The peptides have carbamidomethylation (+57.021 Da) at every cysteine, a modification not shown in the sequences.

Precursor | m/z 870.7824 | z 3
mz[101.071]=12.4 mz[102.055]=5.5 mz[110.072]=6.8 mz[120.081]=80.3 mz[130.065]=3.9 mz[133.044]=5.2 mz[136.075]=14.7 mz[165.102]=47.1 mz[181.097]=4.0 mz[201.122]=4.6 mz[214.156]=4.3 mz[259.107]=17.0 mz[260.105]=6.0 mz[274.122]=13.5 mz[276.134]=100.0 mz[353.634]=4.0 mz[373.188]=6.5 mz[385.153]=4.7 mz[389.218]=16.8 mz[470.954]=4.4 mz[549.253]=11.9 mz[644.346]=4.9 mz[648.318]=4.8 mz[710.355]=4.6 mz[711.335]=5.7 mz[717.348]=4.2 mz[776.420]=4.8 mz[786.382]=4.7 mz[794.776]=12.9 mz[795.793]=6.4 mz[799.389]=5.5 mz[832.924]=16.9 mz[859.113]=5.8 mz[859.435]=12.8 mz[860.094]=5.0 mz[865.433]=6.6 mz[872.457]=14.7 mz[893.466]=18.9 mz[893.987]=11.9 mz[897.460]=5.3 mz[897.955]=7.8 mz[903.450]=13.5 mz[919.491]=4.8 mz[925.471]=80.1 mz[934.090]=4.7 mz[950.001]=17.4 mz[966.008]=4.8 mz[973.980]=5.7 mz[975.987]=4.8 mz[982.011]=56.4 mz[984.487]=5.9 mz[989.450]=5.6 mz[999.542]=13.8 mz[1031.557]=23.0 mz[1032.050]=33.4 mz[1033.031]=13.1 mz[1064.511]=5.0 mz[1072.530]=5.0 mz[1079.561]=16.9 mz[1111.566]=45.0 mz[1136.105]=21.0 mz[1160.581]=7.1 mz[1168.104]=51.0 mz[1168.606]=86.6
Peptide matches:
- FQLCVLGQNAQTM(ox)AYNITPLRR, fairly high, 90%
PTMs: oxidation on M13
Theoretical neutral mass: 2609.3206 Da
Error: +1.8 ppm
Protein: Cold shock domain-containing protein E1 (CSDE1, O75534)
Location: 654-675
Organism: Homo sapiens
Precursor neutral mass: 2609.325 Da
Stretches of unproven order: F1-Q2, G7-Q8, N9-R22
Identified fragments: [(101.071, "imm. Q"), (120.081, "imm. F"), (133.044, "imm. C(cam)"), (136.075, "imm. Y"), (259.107, "b2-NH3+"), (260.105, "CV internal"), (274.122, "LC internal"), (276.134, "b2+"), (373.188, "LCV internal"), (389.218, "b3+"), (549.253, "b4+"), (648.318, "b5+"), (832.924, "y14++"), (893.466, "y16-CH4SO++"), (925.471, "y16++"), (982.011, "y17++"), (1079.561, "y19-CH4SO++"), (1111.566, "y19++"), (1136.105, "y20-CH4SO++"), (1168.104, "y20++"), (1168.606, "y20++ M+1")]

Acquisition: Organism(s): Homo sapiens. Sample details: strain: Jurkat; extract: K-GG peptide immunoprecipitation; method: SILAC triple labelling (light/medium/heavy), basic reversed-phase fractionation; fraction: basic reversed-phase fraction 7. Protein digestion was performed with trypsin. Method used for fragmentation: HCD.